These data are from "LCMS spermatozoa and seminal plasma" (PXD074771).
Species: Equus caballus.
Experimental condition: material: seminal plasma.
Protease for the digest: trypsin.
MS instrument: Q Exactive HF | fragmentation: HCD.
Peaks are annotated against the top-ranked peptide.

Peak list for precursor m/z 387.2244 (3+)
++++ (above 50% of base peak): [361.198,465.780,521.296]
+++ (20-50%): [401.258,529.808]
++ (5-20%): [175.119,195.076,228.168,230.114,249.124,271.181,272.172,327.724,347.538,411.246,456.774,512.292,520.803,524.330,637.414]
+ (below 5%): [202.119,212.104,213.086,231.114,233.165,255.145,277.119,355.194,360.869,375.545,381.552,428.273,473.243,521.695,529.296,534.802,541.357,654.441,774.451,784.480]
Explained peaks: 175.12: y1 +R, 272.17: y2 +P, 428.27: y3 +R, 541.36: y4 +L, 271.18: y4^2, 654.44: y5 +L, 327.72: y5^2, 401.26: y6^2 +F, 465.78: y7^2 +E, 529.81: y8^2 +Q, 230.11: b2 +TQ, 255.15: y2-NH3, 411.25: y3-NH3, 524.33: y4-NH3, 637.41: y5-NH3, 784.48: y6-NH3, 456.77: y7-H2O^2, 520.80: y8-H2O^2, 521.30: y8-NH3^2, 212.10: b2-H2O, 213.09: b2-NH3, 202.12: a2, 381.55: prec-NH3^3, 249.12: int EF-CO, 277.12: int EF
Ranking:
* TQEFLLRPR: 99%
Elemental formula: C52H86N16O14
Calculated mass: 1158.6509 Da
Source protein: Jacalin-type lectin domain-containing protein (A0A3Q2GVZ5)
Protein positions: 73-81
Taxon: Equus caballus
Observed mass: 1158.651 Da
Residues the ladder does not order: none